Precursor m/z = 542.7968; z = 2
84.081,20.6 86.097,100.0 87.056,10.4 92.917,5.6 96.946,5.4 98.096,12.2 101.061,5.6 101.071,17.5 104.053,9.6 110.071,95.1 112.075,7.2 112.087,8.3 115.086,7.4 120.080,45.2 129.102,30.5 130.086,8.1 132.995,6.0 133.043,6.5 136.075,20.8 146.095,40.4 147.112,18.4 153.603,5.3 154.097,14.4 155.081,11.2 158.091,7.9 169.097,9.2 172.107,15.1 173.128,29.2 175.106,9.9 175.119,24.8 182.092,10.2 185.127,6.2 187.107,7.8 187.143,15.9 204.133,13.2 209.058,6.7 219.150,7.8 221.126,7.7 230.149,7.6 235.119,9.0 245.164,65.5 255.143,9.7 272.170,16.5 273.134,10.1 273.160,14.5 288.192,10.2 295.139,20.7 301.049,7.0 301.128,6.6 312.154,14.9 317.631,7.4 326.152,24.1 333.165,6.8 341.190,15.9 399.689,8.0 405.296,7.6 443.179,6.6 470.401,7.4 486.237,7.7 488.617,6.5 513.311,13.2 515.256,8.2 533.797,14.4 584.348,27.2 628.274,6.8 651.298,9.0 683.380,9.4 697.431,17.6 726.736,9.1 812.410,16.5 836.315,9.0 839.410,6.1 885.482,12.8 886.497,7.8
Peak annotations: y1 = 175.119; y2 = 272.170; y5 = 513.311; y6 = 584.348; y7 = 697.431; y1-NH3 = 158.091; y2-NH3 = 255.143; b2-H2O = 182.092; a1 = 101.071; a2 = 172.107; imm. L/I = 86.097; imm. M = 104.053; imm. R-NH3 = 112.087
Leading candidate: QAGMIAAAVPR (prob. 0.99)
Elemental formula: C46H81N15O13S
Mass error: -6.3 ppm
Bonds covered: 5 of 10
Protein's organism: Nitrospira moscoviensis
Observed mass: 1083.579 Da
Order taken from the database: Q1-M4, A7-V9

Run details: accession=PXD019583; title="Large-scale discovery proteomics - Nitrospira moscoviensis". Organism: Nitrospira moscoviensis. Conditions of this sample: run type: fraction series; strain: M-1; genome: NZ_CP011801.1; material: cells; medium: NOB mineral salts medium with nitrite; setting: membrane bioreactor, steady state; extract: soluble protein fraction, high pH reversed-phase fractionated; fraction: high pH fraction 4. Digest: trypsin. Mass spectrometer used: Q Exactive.